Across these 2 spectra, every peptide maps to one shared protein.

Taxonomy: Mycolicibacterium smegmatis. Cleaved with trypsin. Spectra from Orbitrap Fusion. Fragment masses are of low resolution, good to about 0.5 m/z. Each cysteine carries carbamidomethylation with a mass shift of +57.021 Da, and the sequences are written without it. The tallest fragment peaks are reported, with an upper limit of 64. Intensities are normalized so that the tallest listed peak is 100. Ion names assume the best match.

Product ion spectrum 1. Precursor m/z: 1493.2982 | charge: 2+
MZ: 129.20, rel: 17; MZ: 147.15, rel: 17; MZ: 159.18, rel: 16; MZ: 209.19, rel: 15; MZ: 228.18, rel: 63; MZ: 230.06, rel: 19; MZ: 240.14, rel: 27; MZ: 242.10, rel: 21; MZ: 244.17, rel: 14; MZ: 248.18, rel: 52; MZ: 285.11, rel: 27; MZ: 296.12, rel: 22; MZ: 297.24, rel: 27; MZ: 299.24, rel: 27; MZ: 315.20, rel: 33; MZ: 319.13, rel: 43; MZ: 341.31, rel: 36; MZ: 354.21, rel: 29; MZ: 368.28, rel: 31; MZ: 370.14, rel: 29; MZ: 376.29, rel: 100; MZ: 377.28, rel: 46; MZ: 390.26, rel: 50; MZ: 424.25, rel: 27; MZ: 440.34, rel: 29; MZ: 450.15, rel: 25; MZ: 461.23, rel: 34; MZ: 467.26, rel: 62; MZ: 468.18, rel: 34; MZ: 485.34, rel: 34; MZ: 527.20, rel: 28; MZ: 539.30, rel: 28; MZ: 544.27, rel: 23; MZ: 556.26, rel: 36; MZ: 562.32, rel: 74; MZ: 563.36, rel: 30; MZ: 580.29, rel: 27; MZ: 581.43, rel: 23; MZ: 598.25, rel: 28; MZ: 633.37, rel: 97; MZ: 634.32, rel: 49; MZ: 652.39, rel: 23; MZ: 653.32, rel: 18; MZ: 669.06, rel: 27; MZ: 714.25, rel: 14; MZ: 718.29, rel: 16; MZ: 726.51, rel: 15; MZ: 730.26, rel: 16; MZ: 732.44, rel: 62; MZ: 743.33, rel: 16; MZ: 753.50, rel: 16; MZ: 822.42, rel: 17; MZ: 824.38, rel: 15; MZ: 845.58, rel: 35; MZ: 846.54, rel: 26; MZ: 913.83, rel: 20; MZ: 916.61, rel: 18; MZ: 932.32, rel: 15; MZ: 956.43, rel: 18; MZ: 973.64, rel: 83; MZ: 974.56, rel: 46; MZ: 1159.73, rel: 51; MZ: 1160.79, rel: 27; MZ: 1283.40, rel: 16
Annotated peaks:
m/z 147.15: y1
m/z 248.18: y2
m/z 319.13: y3
m/z 390.26: y4
m/z 461.23: y5
m/z 562.32: y6
m/z 633.37: y7
m/z 732.44: y8
m/z 845.58: y9
m/z 916.61: y10
m/z 973.64: y11
m/z 1159.73: y12
m/z 228.18: b2
m/z 341.31: b3
m/z 485.34: b5
m/z 598.25: b6
m/z 129.20: y1-H2O
m/z 544.27: y6-H2O
m/z 467.26: b5-H2O
m/z 580.29: b6-H2O
m/z 652.39: b7-NH3
m/z 370.14: a4
m/z 159.18: imm(W)
m/z 563.36: y6 isotope
m/z 634.32: y7 isotope
m/z 974.56: y11 isotope
m/z 1160.79: y12 isotope
Suggested sequence: LNLGSIANTTELTEQQLWGALVATAAATK
Chance of being right: 99%
Not ruled out: none found

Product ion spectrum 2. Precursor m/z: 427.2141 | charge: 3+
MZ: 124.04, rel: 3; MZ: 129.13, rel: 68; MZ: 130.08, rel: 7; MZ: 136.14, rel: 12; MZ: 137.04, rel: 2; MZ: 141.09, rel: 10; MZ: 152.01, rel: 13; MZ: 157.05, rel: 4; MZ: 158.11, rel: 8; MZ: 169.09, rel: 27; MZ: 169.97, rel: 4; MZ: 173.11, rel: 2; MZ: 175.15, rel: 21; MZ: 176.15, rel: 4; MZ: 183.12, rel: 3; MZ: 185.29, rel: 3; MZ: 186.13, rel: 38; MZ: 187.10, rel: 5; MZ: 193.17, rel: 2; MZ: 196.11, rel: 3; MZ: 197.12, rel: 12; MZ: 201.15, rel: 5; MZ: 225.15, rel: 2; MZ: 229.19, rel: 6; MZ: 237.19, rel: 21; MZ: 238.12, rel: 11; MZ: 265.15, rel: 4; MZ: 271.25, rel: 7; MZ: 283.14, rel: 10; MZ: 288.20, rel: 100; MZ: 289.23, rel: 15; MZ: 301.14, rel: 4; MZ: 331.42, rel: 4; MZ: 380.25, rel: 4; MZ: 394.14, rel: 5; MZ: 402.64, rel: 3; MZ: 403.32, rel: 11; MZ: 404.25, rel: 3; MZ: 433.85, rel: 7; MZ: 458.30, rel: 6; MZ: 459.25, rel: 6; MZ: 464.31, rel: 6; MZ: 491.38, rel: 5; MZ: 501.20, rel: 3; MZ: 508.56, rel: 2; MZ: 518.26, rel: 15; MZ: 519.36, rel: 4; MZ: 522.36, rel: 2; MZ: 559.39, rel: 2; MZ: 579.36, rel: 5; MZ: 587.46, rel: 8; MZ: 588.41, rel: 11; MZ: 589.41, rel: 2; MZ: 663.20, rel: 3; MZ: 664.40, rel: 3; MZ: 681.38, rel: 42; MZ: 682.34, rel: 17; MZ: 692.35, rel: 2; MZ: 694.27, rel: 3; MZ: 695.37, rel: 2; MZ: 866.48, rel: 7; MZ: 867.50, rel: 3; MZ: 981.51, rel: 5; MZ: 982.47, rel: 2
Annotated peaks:
m/z 175.15: y1
m/z 288.20: y2
m/z 403.32: y3
m/z 518.26: y4
m/z 681.38: y5
m/z 866.48: y7
m/z 433.85: y7++
m/z 981.51: y8
m/z 491.38: y8++
m/z 186.13: b2
m/z 169.09: b2-NH3
m/z 136.14: imm(Y)
m/z 404.25: y3 isotope
m/z 519.36: y4 isotope
m/z 682.34: y5 isotope
m/z 867.50: y7 isotope
m/z 982.47: y8 isotope
Suggested sequence: GQLDGKYDDLR
Chance of being right: 99%
Not ruled out: none found

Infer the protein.
Alkyl hydroperoxide reductase AhpD (ahpD, Q50441).

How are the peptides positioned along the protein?
LNLGSIANTTELTEQQLWGALVATAAATK (19-47), GQLDGKYDDLR (89-99).

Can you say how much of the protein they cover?
23%, that is 40 of 177 residues.